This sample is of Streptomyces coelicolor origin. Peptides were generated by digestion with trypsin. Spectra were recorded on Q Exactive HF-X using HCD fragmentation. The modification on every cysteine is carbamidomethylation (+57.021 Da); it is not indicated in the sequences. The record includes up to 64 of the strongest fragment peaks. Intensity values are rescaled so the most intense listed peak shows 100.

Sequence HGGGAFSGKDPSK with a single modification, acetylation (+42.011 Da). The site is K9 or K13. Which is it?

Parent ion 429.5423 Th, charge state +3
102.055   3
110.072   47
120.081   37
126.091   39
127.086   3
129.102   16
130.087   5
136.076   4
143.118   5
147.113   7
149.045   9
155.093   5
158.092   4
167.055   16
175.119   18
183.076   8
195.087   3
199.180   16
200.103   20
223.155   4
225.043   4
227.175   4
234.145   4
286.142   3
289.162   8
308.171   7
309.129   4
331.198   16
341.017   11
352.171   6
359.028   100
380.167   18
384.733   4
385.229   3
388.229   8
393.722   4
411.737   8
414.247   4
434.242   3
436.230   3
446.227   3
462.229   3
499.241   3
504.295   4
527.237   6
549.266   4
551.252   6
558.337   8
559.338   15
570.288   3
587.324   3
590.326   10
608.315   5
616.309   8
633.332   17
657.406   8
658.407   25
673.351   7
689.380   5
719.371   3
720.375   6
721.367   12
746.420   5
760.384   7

K9, not K13, is consistent with y1 at 147.113, y2 at 234.145 and y3 at 331.198. The modification is located at K9, i.e. HGGGAFSGK[Acetyl]DPSK.

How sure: firm
Assigned peaks:
mz,ion
110.072,Imm-H
120.081,Imm-F
126.091,Imm-K(ac)-NH3
129.102,y1-H2O
130.087,y1-NH3
143.118,Imm-K(ac)
147.113,y1
195.087,b2
234.145,y2
309.129,b4
331.198,y3
352.171,a5
380.167,b5
446.227,y4
499.241,a6
527.237,b6
673.351,y6
760.384,y7